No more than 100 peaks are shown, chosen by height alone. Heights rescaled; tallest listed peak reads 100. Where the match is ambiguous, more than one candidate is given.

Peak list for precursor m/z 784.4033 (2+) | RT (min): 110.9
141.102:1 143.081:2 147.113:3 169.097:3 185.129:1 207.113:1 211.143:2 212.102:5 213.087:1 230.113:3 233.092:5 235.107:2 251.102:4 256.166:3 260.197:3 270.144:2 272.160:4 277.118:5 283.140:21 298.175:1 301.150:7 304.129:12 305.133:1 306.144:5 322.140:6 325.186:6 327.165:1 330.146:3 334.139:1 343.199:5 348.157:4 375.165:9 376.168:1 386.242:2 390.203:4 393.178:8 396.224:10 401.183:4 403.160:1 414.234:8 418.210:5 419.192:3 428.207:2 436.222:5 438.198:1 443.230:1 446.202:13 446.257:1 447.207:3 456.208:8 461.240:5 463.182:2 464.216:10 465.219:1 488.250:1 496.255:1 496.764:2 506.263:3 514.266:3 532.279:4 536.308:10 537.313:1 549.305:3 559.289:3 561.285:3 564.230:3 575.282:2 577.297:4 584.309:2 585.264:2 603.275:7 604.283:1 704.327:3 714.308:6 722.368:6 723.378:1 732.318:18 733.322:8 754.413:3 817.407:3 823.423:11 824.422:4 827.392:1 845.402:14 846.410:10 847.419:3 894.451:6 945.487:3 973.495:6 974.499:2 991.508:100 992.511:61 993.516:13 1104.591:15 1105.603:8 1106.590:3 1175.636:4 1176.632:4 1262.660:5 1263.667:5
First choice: AAYSALPATGEFEIK
Certainty: 0.99
Mass error: -0.6 ppm; Share of listed intensity explained: 68%; Bonds covered: 11 of 14; Protein: Putative membrane protein (yvqG, Q6MHB4); Location: 176-190
Matched peaks: 141.102 is int PA-CO | 143.081 is b(2) | 147.113 is y(1) | 169.097 is int PA | 185.129 is int AL | 207.113 is int AY-CO | 211.143 is int LP | 212.102 is int ATG-H2O | 230.113 is int ATG | 233.092 is int YS-H2O | 235.107 is int AY | 251.102 is int YS | 260.197 is y(2) | 270.144 is int PAT | 272.160 is int SAL | 277.118 is int EF | 304.129 is int AYS-H2O | 305.133 is int AYS-H2O iso1 | 306.144 is b(3) | 322.140 is int AYS | 327.165 is int PATG | 334.139 is int GEF | 375.165 is b(4)-H2O | 376.168 is b(4)-H2O iso1 | 390.203 is int FEI | 393.178 is b(4) | 436.222 is a(5) | 446.202 is b(5)-H2O | 447.207 is b(5)-H2O iso1 | 456.208 is int PATGE | 463.182 is int GEFE | 464.216 is b(5) | 465.219 is b(5) iso1 | 496.255 is y(9)++ | 536.308 is y(4) | 537.313 is y(4) iso1 | 549.305 is a(6) | 559.289 is b(6)-H2O | 577.297 is b(6) | 603.275 is int PATGEF | 604.283 is int PATGEF iso1 | 722.368 is y(6) | 723.378 is y(6) iso1 | 823.423 is y(7) | 824.422 is y(7) iso1 | 894.451 is y(8) | 973.495 is y(9)-H2O | 974.499 is y(9)-H2O iso1 | 991.508 is y(9) | 992.511 is y(9) iso1 | 993.516 is y(9) iso2 | 1104.591 is y(10) | 1105.603 is y(10) iso1 | 1175.636 is y(11) | 1176.632 is y(11) iso1 | 1262.660 is y(12) | 1263.667 is y(12) iso1

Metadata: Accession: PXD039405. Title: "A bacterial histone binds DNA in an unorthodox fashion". Protein cleavage by trypsin. Fragmentation method: HCD.